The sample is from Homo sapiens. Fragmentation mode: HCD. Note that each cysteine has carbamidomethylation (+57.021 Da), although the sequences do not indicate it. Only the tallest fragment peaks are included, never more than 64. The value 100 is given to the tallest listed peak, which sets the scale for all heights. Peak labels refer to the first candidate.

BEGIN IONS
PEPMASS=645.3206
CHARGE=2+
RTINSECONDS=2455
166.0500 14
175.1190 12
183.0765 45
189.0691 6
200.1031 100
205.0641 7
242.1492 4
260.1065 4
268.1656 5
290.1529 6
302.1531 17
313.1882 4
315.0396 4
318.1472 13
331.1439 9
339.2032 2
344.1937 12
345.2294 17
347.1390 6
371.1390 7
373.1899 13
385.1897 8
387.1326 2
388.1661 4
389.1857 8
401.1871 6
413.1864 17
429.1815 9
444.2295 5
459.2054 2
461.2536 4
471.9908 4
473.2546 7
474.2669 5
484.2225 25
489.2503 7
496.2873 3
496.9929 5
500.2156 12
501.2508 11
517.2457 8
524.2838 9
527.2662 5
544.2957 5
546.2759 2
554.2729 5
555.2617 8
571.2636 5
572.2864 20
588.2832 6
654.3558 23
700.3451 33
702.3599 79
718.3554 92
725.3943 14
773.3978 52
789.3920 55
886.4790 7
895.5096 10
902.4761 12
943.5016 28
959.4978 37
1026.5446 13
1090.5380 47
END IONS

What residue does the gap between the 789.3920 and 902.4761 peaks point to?
The interval measures 113.0841 and matches leucine or isoleucine (L/I), residue mass 113.0841.

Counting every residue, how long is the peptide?
Its length is 12 residues.

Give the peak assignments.
y1 175.12; b2-NH3 183.08; internal MG 189.07; b2 200.10; internal GLA 242.15; internal QM 260.11; internal MGL 302.15; b3 331.14; internal GLAP 339.20; b4-NH3 371.14; internal MGLA 373.19; b4 388.17; a5 473.25; y4 474.27; b5-NH3 484.22; b5 501.25; b6-H2O 554.27; b6-NH3 555.26; b6 572.29; y6-CH4SO 654.36; y6-H2O 700.35; y6 718.36; y7-CH4SO 725.39; y7 789.39; y8 902.48; y9 959.50; y10-CH4SO 1026.54; y10 1090.54

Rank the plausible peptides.
1. AQMGLAPM[Oxidation]EGIR, 99%

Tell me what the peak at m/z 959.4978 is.
The identity of the m/z 959.4978 peak is y9: the last 9 residues (GLAPMEGIR), charge 1+.

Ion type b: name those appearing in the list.
b2, b3, b4, b5 and b6.

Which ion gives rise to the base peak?
The ion at m/z 200.1031 is b2, corresponding to the first 2 residues (AQ), charge 1+.

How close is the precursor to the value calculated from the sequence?
The m/z should be 645.3207 in theory, so the error is -0.1 ppm.